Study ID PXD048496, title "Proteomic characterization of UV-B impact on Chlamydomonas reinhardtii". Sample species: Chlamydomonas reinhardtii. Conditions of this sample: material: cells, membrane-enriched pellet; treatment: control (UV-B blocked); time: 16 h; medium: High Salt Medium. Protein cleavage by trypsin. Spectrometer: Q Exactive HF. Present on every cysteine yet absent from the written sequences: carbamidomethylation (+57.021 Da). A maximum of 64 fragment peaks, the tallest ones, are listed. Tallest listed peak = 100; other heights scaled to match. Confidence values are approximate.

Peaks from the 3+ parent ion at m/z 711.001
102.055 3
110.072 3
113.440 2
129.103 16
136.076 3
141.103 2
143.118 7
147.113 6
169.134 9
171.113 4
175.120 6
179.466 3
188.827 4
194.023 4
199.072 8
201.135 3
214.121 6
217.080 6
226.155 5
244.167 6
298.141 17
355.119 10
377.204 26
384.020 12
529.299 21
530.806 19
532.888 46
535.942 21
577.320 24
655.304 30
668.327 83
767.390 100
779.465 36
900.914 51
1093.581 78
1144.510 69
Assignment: ESVETKNQAETM[Oxidation]VYQTEK - 0.90
PTMs: oxidation on M12 | Elemental formula: C88H143N23O36S | Cleavages seen: 6 of 17 | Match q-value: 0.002 | Stretches of unproven order: E1-S2, V3-A9, E10-M12, Y14-Q15, T16-E17
Fragment ions:
102.055  a1
129.103  y1-H2O
136.076  Y immonium
147.113  y1
199.072  b2-H2O
217.080  b2
298.141  b3-H2O
377.204  y3
668.327  y5
767.390  y6
1144.510  y9